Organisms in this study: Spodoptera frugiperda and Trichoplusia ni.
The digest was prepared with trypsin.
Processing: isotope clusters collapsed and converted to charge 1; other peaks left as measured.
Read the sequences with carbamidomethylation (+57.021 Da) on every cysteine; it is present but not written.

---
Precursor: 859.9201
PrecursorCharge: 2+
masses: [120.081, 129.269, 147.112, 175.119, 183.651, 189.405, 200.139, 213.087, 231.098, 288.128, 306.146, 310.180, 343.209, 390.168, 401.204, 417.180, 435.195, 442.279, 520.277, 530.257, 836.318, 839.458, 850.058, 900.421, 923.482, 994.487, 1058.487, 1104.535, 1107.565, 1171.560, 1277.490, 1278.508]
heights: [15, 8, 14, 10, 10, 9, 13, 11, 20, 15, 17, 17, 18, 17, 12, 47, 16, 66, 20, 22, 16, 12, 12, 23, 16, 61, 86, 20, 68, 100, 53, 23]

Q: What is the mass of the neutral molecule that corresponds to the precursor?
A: That works out to 1717.826 Da: (m/z − 1.00728) × 2.

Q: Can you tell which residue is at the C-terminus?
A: K, that is, lysine.

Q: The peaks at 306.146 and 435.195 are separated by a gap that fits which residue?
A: gap=129.049; residue=glutamate (E); residue mass=129.043

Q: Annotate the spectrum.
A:
- y1 +K, 147.112
- y2 +Y, 310.180
- y7, 900.421
- y9 +SA, 1058.487
- y10 +I, 1171.560
- b3 +FGT, 306.146
- b4 +E, 435.195
- y9-CH4SO, 994.487
- y10-CH4SO, 1107.565
- b4-H2O, 417.180
- b5-H2O, 530.257
- internal TE-H2O, 213.087
- internal TE, 231.098
- internal GTEI, 401.204
- imm F, 120.081

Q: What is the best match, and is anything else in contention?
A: FGTEIISADSM[+15.9949]QIYK [secure]

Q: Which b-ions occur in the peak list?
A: b3 and b4.

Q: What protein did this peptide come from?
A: tRNA dimethylallyltransferase (LOC113497756, A0A7E5VY96, Trichoplusia ni), residues 35 to 49.

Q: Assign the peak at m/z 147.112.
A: The annotation at m/z 147.112 is y1, which stands for the last residue (K), charge 1+.

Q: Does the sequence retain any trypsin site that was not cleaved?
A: No.